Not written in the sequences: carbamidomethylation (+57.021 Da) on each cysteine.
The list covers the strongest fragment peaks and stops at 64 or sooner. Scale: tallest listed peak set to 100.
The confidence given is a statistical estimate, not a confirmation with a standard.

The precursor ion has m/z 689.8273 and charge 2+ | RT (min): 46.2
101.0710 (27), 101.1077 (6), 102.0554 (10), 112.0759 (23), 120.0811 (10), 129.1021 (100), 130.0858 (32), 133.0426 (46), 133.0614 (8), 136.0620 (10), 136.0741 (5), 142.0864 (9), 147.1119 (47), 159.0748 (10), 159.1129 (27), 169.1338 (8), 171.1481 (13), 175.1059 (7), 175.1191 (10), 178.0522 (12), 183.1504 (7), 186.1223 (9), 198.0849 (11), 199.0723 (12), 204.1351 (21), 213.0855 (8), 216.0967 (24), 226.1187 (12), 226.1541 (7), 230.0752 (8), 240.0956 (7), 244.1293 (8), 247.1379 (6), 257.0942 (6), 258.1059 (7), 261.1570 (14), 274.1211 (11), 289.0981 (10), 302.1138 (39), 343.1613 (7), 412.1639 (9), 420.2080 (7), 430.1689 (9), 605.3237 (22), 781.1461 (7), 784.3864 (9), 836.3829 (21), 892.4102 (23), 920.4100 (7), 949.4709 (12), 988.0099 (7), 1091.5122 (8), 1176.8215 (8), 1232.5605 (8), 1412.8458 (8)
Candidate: (fo)-LCQLCAGKGTDK
How sure: high
Calculated monoisotopic mass: 1377.6381 Da
Neutral mass: 1377.640 Da
Peaks accounted for:
| m/z | ion |
|---|---|
| 101.0710 | immonium Q |
| 101.1077 | immonium K |
| 129.1021 | y1-H2O |
| 130.0858 | y1-NH3 |
| 133.0426 | immonium C(cam) |
| 142.0864 | b1 |
| 147.1119 | y1 |
| 244.1293 | y2-H2O |
| 274.1211 | a2 |
| 302.1138 | b2 |
| 412.1639 | b3-H2O |
| 420.2080 | y4 |
| 430.1689 | b3 |
| 605.3237 | y6 |
| 836.3829 | y8 |
| 949.4709 | y9 |
| 1232.5605 | b11 |

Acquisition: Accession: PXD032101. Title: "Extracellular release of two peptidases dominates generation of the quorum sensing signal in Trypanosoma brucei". Sample from Trypanosoma brucei. Recorded for this sample: material: culture supernatant (released proteins); medium: Creek's Minimal Medium without serum; time: stumpy form; extract: acetone-precipitated protein, in-gel trypsin digest. Protease: trypsin. Data were collected on Q Exactive.